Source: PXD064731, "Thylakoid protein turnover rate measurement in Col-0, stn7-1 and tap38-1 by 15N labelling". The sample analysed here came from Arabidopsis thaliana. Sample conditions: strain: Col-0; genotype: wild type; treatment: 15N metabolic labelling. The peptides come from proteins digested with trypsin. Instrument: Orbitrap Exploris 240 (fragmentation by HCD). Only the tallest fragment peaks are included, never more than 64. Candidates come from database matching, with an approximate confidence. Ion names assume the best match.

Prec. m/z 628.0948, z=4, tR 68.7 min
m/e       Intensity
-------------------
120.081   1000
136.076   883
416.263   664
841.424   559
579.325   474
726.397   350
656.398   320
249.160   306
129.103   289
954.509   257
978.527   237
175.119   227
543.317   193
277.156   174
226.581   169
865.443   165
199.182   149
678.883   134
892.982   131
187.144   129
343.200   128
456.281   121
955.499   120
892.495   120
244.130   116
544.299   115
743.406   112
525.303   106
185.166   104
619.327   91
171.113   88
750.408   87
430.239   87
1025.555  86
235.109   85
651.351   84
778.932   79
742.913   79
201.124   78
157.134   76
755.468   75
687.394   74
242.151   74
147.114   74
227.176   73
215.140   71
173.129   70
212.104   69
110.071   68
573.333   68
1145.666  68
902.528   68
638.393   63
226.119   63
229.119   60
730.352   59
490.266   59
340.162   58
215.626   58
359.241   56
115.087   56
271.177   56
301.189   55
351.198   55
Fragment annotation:
| m/z | ion |
|---|---|
| 120.081 | F immonium |
| 136.076 | Y immonium |
| 416.263 | y4 |
| 841.424 | y7 |
| 579.325 | y5 |
| 726.397 | y6 |
| 656.398 | b6 |
| 954.509 | y8 |
| 175.119 | y1 |
| 543.317 | b5 |
| 678.883 | b12(2+) |
| 343.200 | b3 |
| 456.281 | b4 |
| 892.495 | b16(2+) |
| 244.130 | b2 |
| 525.303 | b5-H2O |
| 1025.555 | y9 |
| 742.913 | b13(2+) |
| 201.124 | IS internal |
| 755.468 | b7 |
| 242.151 | GAL internal |
| 173.129 | IS-CO internal |
| 212.104 | PN internal |
| 573.333 | b10(2+) |
| 1145.666 | b10 |
| 638.393 | b6-H2O |
| 226.119 | b2-H2O |
| 229.119 | LD internal |
| 490.266 | VDKF internal |
| 340.162 | PNQ internal |
| 359.241 | y3 |
| 271.177 | y2-NH3 |
Candidates, best first:
#1 KDVISIVDKFPNQALDFYGALR | secure, 99%
Molecular formula: C116H181N29O33 | Calculated mass: 2508.3377 Da | Share of listed intensity explained: 65% | Cleavages seen: 16 of 21 | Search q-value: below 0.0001 | Measured neutral mass: 2508.350 Da | Order not fixed by the main ion series: K1-D2, D8-F10, P11-N12, A20-L21